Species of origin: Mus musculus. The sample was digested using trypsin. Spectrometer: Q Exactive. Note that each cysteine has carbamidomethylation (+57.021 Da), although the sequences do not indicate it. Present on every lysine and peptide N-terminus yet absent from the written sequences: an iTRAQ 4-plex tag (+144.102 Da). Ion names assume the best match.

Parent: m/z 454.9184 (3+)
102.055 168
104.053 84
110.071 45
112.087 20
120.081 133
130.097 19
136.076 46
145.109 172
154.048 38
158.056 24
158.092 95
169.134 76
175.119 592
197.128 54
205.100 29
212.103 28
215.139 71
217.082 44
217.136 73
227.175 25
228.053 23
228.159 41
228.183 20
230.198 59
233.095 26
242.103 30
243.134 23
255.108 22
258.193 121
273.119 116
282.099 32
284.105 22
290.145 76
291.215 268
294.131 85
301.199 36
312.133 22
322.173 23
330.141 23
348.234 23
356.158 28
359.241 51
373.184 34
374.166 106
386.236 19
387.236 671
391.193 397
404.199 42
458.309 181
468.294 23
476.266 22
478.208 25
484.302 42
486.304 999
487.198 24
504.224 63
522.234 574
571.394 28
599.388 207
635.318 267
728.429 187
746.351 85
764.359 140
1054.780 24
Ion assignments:
486.304 → b3
387.236 → b2
175.119 → y1
522.234 → y4
391.193 → y3
635.318 → y5
599.388 → b4
728.429 → b5
458.309 → a3
145.109 → cleaved tag
102.055 → immonium E
764.359 → y6
258.193 → b1
273.119 → y2-NH3
374.166 → y3-NH3
158.092 → y1-NH3
746.351 → y6-H2O
104.053 → immonium M
290.145 → y2
215.139 → internal IE-CO
504.224 → y4-H2O
230.198 → a1
359.241 → a2
217.082 → internal TD
373.184 → y3-H2O
205.100 → internal MT-CO
571.394 → a4
233.095 → internal MT
468.294 → b3-H2O
243.134 → internal IE
112.087 → immonium R-NH3
Match: IEVIEIMTDR
ID confidence: 99%
Formula: C56[13C]3H103N14[15N]O19S
Monoisotopic mass: 1361.7346 Da
Intensity explained: 80%
Order not fixed by the main ion series: none